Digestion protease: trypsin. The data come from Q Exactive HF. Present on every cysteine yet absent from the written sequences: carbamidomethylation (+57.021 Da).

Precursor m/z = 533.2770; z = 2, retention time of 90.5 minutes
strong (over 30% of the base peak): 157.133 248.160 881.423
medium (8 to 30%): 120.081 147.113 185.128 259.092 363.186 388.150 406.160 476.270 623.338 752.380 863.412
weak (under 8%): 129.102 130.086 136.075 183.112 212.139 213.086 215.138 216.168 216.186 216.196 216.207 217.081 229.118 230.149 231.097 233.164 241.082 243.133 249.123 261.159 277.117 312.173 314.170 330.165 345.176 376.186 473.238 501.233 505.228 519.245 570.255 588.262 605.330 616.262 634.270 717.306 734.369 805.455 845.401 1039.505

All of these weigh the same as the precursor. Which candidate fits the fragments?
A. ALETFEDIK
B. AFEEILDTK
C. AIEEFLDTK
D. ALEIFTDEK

AIEEFLDTK, listed as C. A count of matched b and y ions gives 5 for A, 4 for B, 10 for C and 5 for D.

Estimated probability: 99%
Fragment matches: 147.113 is y1 +K, 248.160 is y2 +T, 363.186 is y3 +D, 476.270 is y4 +L, 623.338 is y5 +F, 312.173 is y5^2, 752.380 is y6 +E, 881.423 is y7 +E, 185.128 is b2 +AI, 314.170 is b3 +E, 129.102 is y1-18, 130.086 is y1-17, 230.149 is y2-18, 345.176 is y3-18, 605.330 is y5-18, 734.369 is y6-18, 863.412 is y7-18, 157.133 is a2, 215.138 is int IE-28, 217.081 is int DT, 229.118 is int LD, 231.097 is int EE-28, 233.164 is int FL-28, 241.082 is int EE-18, 243.133 is int IE, 249.123 is int EF-28, 259.092 is int EE, 261.159 is int FL, 277.117 is int EF, 330.165 is int LDT, 376.186 is int FLD, 388.150 is int EEF-18, 406.160 is int EEF, 505.228 is int EFLD, 519.245 is int IEEF, 120.081 is imm(F)